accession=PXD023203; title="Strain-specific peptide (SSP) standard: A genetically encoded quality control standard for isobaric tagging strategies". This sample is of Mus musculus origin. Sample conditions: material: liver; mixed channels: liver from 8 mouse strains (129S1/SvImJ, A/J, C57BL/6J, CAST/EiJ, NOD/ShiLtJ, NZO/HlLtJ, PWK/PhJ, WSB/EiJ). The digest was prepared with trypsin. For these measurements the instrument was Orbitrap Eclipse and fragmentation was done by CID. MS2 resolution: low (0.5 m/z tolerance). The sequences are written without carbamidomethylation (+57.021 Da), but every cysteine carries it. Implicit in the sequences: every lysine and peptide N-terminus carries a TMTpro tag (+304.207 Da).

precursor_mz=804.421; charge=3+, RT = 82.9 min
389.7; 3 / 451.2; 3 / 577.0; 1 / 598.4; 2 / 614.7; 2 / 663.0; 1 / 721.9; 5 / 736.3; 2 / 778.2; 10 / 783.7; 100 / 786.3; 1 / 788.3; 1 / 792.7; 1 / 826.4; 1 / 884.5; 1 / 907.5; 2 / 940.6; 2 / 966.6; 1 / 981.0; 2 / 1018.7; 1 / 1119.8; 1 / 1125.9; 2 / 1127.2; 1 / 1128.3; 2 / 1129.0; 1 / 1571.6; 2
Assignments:
y1	451.2
b15 2+	981.0
y2	598.4
b11 2+	736.3
y5	940.6
Candidates, best first: {"HNHQGFGAGNFNS(+27.99)LFK": "40%"}
Neutral mass: 2410.241 Da